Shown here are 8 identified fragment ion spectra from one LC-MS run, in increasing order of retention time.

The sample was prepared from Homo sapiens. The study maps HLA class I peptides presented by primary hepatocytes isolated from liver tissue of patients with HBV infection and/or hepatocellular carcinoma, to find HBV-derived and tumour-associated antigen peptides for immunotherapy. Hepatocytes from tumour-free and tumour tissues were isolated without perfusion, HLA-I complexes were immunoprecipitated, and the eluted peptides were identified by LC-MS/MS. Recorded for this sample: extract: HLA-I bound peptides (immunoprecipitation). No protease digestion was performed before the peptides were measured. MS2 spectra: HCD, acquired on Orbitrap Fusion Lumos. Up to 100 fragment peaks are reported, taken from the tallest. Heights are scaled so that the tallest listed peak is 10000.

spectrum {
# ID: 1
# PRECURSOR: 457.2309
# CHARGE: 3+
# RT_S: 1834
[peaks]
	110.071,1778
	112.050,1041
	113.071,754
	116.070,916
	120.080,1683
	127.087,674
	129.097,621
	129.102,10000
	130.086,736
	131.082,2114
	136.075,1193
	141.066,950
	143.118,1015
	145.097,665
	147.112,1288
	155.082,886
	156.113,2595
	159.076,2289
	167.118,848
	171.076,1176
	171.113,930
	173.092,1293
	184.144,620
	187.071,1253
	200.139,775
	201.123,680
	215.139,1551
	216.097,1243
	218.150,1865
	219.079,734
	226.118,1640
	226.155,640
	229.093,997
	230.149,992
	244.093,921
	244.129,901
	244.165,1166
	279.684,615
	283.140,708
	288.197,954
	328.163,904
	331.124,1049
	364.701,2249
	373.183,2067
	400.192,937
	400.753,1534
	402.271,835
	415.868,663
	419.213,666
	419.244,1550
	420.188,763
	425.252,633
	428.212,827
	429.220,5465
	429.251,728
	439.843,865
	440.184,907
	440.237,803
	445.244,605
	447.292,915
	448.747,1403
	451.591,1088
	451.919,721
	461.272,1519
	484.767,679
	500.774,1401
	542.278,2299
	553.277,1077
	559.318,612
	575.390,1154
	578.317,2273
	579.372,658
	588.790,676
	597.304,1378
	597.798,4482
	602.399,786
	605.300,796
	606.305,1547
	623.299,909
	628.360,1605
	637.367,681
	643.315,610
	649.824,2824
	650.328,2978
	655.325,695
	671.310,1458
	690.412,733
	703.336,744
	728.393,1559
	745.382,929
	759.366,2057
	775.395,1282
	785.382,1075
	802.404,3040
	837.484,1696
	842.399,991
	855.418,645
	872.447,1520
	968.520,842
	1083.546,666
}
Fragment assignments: y2 +KA 218.150; y4 +KT 447.292; y5 +K 575.390; y5^2 288.197; y6 +D 690.412; y7 +F 837.484; y7^2 419.244; y8 +M 968.520; y8^2 484.767; y9 +D 1083.546; y9^2 542.278; y10^2 +Q 606.305; y11^2 +S 649.824; b2 +AS 159.076; y2-H2O 200.139; y2-NH3 201.123; y5-NH3^2 279.684; y10-H2O^2 597.304; y10-NH3^2 597.798; b2-H2O 141.066; a2 131.082; SQD internal 331.124; F immonium 120.080; y11^2 13C 650.328
ID: ASQDMFDKKTKA (very high)
Theoretical neutral mass: 1368.6708 Da
Bonds covered: 9 of 11
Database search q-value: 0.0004

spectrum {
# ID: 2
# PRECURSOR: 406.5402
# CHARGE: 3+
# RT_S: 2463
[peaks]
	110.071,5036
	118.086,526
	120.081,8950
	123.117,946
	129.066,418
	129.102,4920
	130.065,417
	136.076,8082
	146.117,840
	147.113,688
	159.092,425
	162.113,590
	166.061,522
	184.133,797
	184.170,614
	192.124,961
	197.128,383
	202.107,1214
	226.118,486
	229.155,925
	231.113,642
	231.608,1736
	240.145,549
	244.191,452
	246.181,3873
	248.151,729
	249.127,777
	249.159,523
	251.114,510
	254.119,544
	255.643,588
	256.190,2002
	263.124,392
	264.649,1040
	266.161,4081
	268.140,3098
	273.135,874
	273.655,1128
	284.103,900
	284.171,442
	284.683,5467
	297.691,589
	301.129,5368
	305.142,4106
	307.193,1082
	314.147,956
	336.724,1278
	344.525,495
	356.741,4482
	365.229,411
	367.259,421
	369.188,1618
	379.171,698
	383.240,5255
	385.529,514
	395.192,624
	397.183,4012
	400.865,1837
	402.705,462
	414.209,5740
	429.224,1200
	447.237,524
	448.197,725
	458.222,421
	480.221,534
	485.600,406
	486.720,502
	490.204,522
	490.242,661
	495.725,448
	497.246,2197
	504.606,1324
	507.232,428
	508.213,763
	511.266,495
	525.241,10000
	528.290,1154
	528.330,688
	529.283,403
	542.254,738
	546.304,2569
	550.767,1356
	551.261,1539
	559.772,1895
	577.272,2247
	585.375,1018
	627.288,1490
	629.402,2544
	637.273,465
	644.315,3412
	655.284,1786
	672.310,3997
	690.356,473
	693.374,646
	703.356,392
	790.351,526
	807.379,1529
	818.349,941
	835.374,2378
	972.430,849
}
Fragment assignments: y1 +V 118.086; y2 +K 246.181; y3 +H 383.240; y3^2 192.124; y4 +Y 546.304; y4^2 273.655; y5 +F 693.374; b2 +[Gln->pyro-Glu]-QR 268.140; b3 +E 397.183; b4 +Q 525.241; b4^2 263.124; b5 +F 672.310; b6 +Y 835.374; b7 +H 972.430; b7^2 486.720; b8^2 +K 550.767; y2-NH3 229.155; y3-H2O 365.229; y4-H2O 528.290; y6-NH3^2 402.705; b2-NH3 251.114; b3-H2O 379.171; b4-H2O 507.232; b4-NH3 508.213; b4-H2O^2 254.119; b5-NH3 655.284; b6-NH3 818.349; b8-NH3^2 542.254; a2 240.145; a3 369.188; a4 497.246; a5 644.315; a6 807.379; prec-NH3^3 400.865; HK internal 266.161; YH-CO internal 273.135; YH internal 301.129; REQ internal 414.209; YHK internal 429.224; FYH internal 448.197; H immonium 110.071; F immonium 120.081; Y immonium 136.076
ID: [Gln->pyro-Glu]-QREQFYHKV (very high)
Theoretical neutral mass: 1216.5989 Da
Bonds covered: 7 of 8
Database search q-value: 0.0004

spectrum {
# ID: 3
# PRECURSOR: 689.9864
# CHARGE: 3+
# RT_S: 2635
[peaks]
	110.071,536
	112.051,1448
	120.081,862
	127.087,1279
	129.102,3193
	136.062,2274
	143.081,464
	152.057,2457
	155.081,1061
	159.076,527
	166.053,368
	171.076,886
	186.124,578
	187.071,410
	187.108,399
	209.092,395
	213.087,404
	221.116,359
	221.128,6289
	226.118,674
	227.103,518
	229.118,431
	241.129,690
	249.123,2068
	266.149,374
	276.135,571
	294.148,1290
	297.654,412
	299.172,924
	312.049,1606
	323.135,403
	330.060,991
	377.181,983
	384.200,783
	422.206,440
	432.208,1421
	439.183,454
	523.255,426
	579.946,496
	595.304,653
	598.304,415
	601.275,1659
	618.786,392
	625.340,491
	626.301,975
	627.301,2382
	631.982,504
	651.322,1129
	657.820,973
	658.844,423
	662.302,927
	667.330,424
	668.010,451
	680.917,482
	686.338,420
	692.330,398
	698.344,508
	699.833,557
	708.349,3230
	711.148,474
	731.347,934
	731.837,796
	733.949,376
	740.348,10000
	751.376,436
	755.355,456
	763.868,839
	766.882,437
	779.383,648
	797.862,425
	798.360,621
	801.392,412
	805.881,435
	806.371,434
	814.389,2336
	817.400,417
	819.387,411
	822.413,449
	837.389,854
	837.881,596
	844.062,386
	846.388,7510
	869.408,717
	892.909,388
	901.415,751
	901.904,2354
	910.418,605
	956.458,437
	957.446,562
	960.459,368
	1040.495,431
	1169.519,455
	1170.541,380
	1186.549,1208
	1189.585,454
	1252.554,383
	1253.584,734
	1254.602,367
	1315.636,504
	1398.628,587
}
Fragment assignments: y1 +M[Oxidation] 166.053; y2 +K 294.148; y3 +Q 422.206; y4 +T 523.255; y10 1253.584; y10^2 627.301; y12^2 +PE 740.348; y13^2 +D 797.862; y14^2 +P 846.388; y15^2 +Q 910.418; b2 +TF 249.123; b3 +Q 377.181; y10-CH4SO^2 595.304; y10-NH3^2 618.786; y12-CH4SO^2 708.349; y12-H2O^2 731.347; y12-NH3^2 731.837; y14-CH4SO^2 814.389; y14-H2O^2 837.389; y14-NH3^2 837.881; y15-H2O^2 901.415; y15-NH3^2 901.904; a2 221.128; PE-H2O internal 209.092; PD internal 213.087; QP internal 226.118; PE internal 227.103; FQ internal 276.135; PDPE internal 439.183; F immonium 120.081; y13^2 13C 798.360
ID: TFQPDPEPREYGQTQKM[Oxidation] (very high)
Theoretical neutral mass: 2066.9368 Da
Bonds covered: 9 of 16
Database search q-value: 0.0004

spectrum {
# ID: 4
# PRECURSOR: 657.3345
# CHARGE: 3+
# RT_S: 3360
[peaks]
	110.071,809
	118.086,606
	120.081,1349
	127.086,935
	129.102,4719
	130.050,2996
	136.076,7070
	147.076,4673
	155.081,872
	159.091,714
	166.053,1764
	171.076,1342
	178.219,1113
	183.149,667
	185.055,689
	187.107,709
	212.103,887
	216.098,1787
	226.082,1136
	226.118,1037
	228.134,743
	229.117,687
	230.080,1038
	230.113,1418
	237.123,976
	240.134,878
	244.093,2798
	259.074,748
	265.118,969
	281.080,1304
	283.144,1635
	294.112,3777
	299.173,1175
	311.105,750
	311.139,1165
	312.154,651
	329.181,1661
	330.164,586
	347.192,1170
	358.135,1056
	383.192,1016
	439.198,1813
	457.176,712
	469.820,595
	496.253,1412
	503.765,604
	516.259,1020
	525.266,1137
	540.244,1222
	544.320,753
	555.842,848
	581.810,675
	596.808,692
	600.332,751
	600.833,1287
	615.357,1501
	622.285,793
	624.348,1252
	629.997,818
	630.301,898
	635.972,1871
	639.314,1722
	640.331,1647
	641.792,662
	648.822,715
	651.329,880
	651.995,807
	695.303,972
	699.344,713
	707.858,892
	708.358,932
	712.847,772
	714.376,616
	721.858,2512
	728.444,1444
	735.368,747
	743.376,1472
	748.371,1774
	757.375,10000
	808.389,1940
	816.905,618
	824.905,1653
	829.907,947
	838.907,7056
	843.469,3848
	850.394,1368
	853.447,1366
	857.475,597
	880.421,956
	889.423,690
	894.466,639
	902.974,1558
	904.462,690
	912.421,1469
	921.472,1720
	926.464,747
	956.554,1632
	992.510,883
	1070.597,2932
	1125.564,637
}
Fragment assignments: y1 +M[Oxidation] 166.053; y2 +D 281.080; y6 695.303; y7 +L 808.389; y8 +L 921.472; y9 +A 992.510; y15^2 853.447; b2 +YT 265.118; b5 +NKD 622.285; b6 +L 735.368; b7 +D 850.394; b9^2 +KA 525.266; b10^2 +L 581.810; b16^2 902.974; y8-CH4SO 857.475; b9-H2O^2 516.259; b16-NH3^2 894.466; a2 237.123; prec-H2O^3 651.329; Y immonium 136.076
ID: YTNKDLDKALLKASQDM[Oxidation] (very high)
Theoretical neutral mass: 1968.9826 Da
Bonds covered: 10 of 16
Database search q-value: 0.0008

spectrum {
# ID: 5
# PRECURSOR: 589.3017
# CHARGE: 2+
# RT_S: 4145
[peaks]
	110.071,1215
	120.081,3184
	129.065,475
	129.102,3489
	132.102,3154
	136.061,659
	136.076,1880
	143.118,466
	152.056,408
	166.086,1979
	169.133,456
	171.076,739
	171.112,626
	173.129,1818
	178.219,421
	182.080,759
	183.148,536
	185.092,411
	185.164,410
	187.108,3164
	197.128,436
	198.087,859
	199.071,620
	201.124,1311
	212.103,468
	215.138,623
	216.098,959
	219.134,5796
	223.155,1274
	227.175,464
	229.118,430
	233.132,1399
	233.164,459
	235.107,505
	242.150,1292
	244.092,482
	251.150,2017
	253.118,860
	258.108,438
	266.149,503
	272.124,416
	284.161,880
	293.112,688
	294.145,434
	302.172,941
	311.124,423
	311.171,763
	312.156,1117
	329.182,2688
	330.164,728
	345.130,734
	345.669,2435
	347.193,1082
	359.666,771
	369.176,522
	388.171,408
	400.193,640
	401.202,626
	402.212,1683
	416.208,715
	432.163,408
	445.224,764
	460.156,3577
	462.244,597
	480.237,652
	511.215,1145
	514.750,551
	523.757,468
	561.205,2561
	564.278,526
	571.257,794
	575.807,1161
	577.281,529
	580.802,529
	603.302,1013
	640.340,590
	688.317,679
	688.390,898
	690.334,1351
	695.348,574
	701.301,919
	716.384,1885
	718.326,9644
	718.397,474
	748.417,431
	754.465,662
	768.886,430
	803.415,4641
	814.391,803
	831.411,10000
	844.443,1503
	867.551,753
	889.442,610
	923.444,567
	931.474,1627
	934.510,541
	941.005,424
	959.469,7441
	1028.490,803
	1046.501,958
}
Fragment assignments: y1 +L 132.102; y2 +S 219.134; y3 +Q 347.193; y8 934.510; b2 +DQ 244.092; b3 +R 400.193; b5 +NG 571.257; b6 +F 718.326; b6^2 359.666; b7 +I 831.411; b7^2 416.208; b8 +Q 959.469; b8^2 480.237; b9 +S 1046.501; b9^2 523.757; y2-H2O 201.124; y3-H2O 329.182; y3-NH3 330.164; b6-NH3 701.301; b7-NH3 814.391; b9-H2O 1028.490; b9-H2O^2 514.750; a2 216.098; a6 690.334; a7 803.415; a8 931.474; IQ internal 242.150; F immonium 120.081
ID: DQRNGFIQSL (very high)
Theoretical neutral mass: 1176.5887 Da
Bonds covered: 7 of 9
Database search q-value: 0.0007

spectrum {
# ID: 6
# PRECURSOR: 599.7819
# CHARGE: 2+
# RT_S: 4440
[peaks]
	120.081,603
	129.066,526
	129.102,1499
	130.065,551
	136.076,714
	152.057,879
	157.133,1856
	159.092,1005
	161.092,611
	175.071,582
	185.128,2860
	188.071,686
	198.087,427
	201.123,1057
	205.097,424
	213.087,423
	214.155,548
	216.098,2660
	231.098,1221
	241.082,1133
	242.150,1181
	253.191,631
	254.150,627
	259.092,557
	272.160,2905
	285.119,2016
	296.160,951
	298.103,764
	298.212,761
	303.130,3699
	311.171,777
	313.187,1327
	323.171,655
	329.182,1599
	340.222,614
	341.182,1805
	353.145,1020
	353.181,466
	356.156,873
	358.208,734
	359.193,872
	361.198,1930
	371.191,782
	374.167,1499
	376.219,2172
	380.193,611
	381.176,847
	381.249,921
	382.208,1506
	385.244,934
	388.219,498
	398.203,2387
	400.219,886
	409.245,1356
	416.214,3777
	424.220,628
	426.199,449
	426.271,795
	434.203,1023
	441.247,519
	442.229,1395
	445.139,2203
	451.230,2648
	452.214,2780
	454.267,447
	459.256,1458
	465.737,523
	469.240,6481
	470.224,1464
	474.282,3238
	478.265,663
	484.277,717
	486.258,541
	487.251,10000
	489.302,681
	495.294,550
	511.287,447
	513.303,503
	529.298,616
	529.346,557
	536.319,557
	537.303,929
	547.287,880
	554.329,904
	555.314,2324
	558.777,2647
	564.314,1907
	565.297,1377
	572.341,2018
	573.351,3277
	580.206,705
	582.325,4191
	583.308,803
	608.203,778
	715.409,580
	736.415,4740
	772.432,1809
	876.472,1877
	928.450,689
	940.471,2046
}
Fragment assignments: y1 +W 205.097; y2 +R 361.198; y3 +L 474.282; y4 +V 573.351; y5 +Y 736.415; y6^2 +M[Oxidation] 442.229; y7 +G 940.471; b2 +EE 259.092; y7-CH4SO 876.472; b2-H2O 241.082; b3-H2O 298.103; b4-H2O 445.139; b5-H2O 608.203; a2 231.098; Y immonium 136.076; W immonium 159.092
ID: EEGM[Oxidation]YVLRW (very high)
Theoretical neutral mass: 1197.5488 Da
Bonds covered: 7 of 8
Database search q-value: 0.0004

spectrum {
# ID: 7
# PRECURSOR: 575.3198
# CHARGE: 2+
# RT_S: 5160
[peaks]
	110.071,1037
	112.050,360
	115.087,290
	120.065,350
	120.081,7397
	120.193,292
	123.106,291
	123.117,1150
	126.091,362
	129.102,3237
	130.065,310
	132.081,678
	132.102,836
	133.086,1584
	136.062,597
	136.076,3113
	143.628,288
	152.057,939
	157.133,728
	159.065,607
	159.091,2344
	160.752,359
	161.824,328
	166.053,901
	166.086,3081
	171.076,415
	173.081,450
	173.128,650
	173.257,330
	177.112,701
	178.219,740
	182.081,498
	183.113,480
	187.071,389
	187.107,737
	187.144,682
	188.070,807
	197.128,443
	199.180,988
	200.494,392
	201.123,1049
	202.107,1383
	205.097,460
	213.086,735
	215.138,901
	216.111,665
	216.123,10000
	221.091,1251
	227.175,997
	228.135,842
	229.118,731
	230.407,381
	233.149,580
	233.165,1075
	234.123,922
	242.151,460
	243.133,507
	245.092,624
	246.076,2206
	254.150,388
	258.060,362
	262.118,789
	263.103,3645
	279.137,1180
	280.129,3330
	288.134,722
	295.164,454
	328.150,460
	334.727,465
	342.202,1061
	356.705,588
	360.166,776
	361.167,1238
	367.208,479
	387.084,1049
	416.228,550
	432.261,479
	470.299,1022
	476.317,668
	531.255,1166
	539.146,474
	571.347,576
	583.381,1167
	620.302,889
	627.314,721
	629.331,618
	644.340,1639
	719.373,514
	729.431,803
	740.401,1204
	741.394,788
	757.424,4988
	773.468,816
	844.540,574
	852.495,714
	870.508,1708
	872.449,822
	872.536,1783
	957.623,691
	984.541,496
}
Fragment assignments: y1 +F 166.086; y2 +N 280.129; b2 +WT 288.134; b3 +K 416.228; b4 +D 531.255; b5 +I 644.340; b6 +L 757.424; b7 +I 870.508; b8 +N 984.541; y2-H2O 262.118; y2-NH3 263.103; b5-NH3 627.314; b6-NH3 740.401; b7-H2O 852.495; a6 729.431; DIL internal 342.202; KDIL internal 470.299; F immonium 120.081; W immonium 159.091
ID: WTKDILINF (very high)
Theoretical neutral mass: 1148.6230 Da
Bonds covered: 7 of 8
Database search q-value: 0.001

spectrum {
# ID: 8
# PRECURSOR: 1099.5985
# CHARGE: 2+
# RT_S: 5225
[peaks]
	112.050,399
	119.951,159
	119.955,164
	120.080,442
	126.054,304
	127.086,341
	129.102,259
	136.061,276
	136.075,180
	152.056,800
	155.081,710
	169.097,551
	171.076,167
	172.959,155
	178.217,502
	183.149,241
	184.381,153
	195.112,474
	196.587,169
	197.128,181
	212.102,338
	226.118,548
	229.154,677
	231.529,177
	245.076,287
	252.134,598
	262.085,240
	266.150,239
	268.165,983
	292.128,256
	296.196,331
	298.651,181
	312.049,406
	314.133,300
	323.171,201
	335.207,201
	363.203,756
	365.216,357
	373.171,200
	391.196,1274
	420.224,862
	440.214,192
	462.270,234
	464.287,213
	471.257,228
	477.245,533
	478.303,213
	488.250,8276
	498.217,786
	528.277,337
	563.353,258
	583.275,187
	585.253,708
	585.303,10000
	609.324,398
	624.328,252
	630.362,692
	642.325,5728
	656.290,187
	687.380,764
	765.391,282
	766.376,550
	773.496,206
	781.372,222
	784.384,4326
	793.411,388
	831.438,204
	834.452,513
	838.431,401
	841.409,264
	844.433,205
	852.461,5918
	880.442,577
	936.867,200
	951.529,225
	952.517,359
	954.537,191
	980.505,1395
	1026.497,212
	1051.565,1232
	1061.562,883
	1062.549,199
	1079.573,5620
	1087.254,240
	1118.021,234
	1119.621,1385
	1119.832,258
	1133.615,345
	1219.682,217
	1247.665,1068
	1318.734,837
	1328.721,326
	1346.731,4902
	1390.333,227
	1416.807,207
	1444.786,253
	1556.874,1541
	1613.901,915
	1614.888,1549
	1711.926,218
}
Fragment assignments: y4 391.196; y5 +P 488.250; y6 +P 585.303; y7 +G 642.325; y9 +PI 852.461; y10 +V 951.529; y12 +PA 1119.621; b5 471.257; b8 +PTD 784.384; b10 +PV 980.505; b11 +V 1079.573; b13 +PA 1247.665; b14 +V 1346.731; b16 +PI 1556.874; b17 +G 1613.901; b8-H2O 766.376; b11-H2O 1061.562; b11-NH3 1062.549; b14-H2O 1328.721; a14 1318.734; GP-CO internal 127.086; GP internal 155.081; PA internal 169.097; PP internal 195.112; PV internal 197.128; PAG internal 226.118; GPP internal 252.134; PPA internal 266.150; VPA internal 268.165; PVV internal 296.196; PTD internal 314.133; PPAG internal 323.171; PPPA internal 363.203; PAVP internal 365.216; PPPAG internal 420.224; PIGPP internal 462.270; PVVPA internal 464.287; PAVPI internal 478.303; PSPTD internal 498.217; PVVPAV internal 563.353; PTDPVV internal 609.324; F immonium 120.080
ID: KASPSPTDPVVPAVPIGPPPAGF (high)
Theoretical neutral mass: 2197.1783 Da
Bonds covered: 10 of 22
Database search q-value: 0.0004